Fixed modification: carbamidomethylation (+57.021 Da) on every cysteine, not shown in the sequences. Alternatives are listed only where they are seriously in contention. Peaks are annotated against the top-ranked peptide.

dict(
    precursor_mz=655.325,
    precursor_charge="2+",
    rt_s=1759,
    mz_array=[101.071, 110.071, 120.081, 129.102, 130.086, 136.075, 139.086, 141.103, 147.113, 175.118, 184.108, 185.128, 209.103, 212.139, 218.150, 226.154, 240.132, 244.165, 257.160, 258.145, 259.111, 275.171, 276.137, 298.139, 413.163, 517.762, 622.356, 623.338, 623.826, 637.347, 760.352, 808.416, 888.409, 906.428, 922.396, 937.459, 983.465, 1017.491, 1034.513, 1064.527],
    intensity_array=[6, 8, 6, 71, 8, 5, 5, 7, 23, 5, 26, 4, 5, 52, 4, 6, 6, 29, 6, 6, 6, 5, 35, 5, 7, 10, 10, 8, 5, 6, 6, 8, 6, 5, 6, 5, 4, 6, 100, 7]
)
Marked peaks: y1 at 147.113, y2 at 275.171, y5 at 622.356, y7 at 808.416, y8 at 937.459, y9 at 1034.513, y9²⁺ at 517.762, b2 at 276.137, b8 at 922.396, y1-H2O at 129.102, y1-NH3 at 130.086, y2-H2O at 257.160, y2-NH3 at 258.145, b2-CH4SO at 212.139, b2-NH3 at 259.111, int. KP at 226.154, int. PEA at 298.139, int. PEAD at 413.163, Q immonium at 101.071, F immonium at 120.081
Assignment: M(+15.99)KPEADSFLQK
Conf.: 0.99
Matched intensity: 71%
Bond coverage: 7 of 10
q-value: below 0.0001
Taxon: Nasonia vitripennis
Neutral mass: 1308.635 Da

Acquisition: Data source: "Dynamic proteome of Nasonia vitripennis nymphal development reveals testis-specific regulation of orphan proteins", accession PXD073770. Material from Nasonia vitripennis was analysed. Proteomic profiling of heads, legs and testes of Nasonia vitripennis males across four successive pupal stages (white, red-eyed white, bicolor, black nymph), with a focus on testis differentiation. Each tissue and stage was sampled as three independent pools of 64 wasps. Peptides were produced with trypsin as the protease. The measurements were made on Q Exactive HF.